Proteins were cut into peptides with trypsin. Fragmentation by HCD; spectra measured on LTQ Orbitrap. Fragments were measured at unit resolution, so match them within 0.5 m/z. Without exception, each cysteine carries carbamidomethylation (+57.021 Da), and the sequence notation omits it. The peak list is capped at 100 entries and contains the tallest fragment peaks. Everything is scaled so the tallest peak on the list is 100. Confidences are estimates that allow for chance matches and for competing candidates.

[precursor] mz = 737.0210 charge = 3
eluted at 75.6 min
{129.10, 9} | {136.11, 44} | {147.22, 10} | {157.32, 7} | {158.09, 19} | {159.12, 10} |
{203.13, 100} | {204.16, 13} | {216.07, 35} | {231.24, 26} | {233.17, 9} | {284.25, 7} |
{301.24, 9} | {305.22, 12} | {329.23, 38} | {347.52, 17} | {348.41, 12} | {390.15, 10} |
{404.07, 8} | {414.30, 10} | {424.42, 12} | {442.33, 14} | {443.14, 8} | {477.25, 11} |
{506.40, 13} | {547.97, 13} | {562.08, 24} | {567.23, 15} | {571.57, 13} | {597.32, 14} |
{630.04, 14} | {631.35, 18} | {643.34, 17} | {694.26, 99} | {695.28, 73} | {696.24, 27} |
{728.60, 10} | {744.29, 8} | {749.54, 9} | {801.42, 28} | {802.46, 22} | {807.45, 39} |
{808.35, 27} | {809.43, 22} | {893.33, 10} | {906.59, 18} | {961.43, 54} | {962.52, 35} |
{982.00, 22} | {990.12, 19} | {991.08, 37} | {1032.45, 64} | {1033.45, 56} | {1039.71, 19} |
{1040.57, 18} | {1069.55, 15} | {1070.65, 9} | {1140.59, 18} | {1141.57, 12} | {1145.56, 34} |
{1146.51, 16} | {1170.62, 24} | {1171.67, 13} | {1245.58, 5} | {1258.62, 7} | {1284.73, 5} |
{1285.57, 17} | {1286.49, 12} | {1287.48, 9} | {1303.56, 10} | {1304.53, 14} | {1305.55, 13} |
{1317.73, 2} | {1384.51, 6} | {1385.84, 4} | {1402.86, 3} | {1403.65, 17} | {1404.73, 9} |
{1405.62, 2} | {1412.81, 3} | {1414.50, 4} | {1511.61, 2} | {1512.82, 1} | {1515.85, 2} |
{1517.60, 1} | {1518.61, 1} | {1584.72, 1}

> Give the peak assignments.
147.22 y1 +K
305.22 y3 +SA
597.32 y5 +YE
694.26 y6 +P
807.45 y7 +L
404.07 y7++
906.59 y8 +V
1069.55 y9 +Y
1170.62 y10 +T
1412.81 y12 +EI
990.12 y17++
1039.71 y18++ +V
231.24 b2 +MV
1140.59 b10
1303.56 b11 +Y
1402.86 b12 +V
1515.85 b13 +L
1032.45 b18++
129.10 y1-H2O
1285.57 b11-H2O
1384.51 b12-H2O
749.54 b13-H2O++
203.13 a2
643.34 b6-NH3 or b11-H2O++
136.11 immonium Y
1070.65 y9 13C
1141.57 b10 13C
1171.67 y10 13C
1286.49 b11-H2O 13C

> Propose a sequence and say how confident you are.
MVEDQGHEITYVLPYESAK
Certainty: confident

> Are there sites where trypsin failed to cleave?
No, none.